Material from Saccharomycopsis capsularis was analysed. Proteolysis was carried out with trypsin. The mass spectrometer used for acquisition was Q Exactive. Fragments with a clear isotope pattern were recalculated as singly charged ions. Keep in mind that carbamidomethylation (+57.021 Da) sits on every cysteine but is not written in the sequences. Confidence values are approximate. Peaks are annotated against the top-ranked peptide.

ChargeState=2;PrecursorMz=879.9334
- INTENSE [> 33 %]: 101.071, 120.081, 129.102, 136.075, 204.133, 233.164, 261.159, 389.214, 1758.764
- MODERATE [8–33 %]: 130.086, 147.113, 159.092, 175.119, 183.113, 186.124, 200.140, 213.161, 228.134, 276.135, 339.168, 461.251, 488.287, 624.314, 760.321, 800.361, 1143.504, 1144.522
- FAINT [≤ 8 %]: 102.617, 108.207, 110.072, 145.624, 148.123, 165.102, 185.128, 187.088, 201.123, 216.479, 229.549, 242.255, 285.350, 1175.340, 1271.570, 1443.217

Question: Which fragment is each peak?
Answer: 389.214 -> b3 | 120.081 -> imm. F | 233.164 -> a2 | 101.071 -> imm. Q | 204.133 -> y2 | 136.075 -> imm. Y | 261.159 -> b2 | 129.102 -> y1-H2O | 276.135 -> FQ internal | 200.140 -> QV-CO internal | 1143.504 -> y10 | 147.113 -> y1 | 228.134 -> QV internal | 488.287 -> b4 | 130.086 -> y1-NH3 | 461.251 -> y4 | 624.314 -> y5 | 186.124 -> y2-H2O | 159.092 -> imm. W | 1271.570 -> y11

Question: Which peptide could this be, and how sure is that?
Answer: LFQVQGGYQNYAWGK, near certain

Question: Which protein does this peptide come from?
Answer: Mannose-6-phosphate isomerase (DASC09_003190, A0AAV5QE56, Saccharomycopsis crataegensis), residues 6 to 20.

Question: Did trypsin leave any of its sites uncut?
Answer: It has none.